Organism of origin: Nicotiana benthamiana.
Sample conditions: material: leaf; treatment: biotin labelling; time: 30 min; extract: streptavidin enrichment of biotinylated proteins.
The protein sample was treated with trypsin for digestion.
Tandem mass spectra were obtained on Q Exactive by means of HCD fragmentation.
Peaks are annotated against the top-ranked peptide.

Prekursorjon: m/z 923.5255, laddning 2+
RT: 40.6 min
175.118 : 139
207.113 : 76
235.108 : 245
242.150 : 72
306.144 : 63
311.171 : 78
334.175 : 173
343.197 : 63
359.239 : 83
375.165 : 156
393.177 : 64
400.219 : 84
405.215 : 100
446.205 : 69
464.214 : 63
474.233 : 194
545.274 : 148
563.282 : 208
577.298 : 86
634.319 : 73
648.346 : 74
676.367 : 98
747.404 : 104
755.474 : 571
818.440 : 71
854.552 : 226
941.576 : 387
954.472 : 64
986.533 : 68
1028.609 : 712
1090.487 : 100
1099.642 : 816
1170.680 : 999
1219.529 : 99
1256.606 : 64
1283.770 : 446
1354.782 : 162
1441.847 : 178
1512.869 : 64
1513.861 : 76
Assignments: y1 +R = 175.118, y3 +LA = 359.239, y7 = 755.474, y8 +V = 854.552, y9 +S = 941.576, y10 +S = 1028.609, y11 +A = 1099.642, y12 +A = 1170.680, y13 +I = 1283.770, y15 +SA = 1441.847, y16 +A = 1512.869, b2 +YA = 235.108, b3 +V = 334.175, b4 +A = 405.215, b6 +SA = 563.282, b7 +I = 676.367, b8 +A = 747.404, b9 +A = 818.440, b5-H2O = 474.233, b6-H2O = 545.274, a2 = 207.113, int AVA = 242.150, int ASAI = 343.197, y16 13C = 1513.861
Candidate: YAVASAIAASSVPSLVLAR [0.99]
Modifications: none
Formula: C83H140N22O25
Precursor error: +0.2 ppm
Explained intensity: 82%
Measured neutral mass: 1845.036 Da
Order not fixed by the main ion series: Y1-A2, S5-A6, P13-V16, L17-A18